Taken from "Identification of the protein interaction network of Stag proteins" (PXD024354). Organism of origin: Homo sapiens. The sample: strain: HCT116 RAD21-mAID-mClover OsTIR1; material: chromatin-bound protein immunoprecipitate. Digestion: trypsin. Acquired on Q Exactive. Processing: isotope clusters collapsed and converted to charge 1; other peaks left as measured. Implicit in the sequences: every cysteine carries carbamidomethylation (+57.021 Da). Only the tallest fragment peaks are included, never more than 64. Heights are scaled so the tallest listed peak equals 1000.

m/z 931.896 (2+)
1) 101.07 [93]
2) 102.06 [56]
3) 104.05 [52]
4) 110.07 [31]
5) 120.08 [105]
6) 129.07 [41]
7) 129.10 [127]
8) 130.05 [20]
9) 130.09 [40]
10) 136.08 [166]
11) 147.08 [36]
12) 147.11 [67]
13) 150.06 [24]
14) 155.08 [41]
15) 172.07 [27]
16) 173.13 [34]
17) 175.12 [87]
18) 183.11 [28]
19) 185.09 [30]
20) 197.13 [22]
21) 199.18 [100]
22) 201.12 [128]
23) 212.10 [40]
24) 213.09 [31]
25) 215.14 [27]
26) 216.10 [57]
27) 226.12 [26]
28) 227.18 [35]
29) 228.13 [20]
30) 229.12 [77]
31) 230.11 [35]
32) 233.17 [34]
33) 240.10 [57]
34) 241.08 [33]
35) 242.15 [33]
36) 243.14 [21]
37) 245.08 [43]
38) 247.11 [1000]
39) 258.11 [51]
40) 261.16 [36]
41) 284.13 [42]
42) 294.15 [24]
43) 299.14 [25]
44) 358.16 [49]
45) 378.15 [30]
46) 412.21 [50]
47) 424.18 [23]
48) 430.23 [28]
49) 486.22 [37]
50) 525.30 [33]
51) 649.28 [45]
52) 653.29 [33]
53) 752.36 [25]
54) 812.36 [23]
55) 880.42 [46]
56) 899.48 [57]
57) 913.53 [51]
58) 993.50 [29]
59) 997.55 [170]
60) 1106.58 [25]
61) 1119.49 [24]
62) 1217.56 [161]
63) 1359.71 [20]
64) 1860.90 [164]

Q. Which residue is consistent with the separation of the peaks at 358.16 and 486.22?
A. With a residue mass of 128.06, glutamine (Q) matches the gap of 128.06.

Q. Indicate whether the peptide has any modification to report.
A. The answer is no.

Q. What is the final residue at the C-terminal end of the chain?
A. That is methionine (M).

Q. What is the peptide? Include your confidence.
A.
#1 DIEQYYSTQIDEMPM	99%

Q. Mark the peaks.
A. y1 (150.06), y2 (247.11), y3 (378.15), b2 (229.12), b3 (358.16), b4 (486.22), b5 (649.28), b6 (812.36), a2 (201.12), internal STQI (430.23), Imm-Q (101.07), Imm-E (102.06), Imm-M (104.05), Imm-Y (136.08)

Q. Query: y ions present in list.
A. y1, y2 and y3.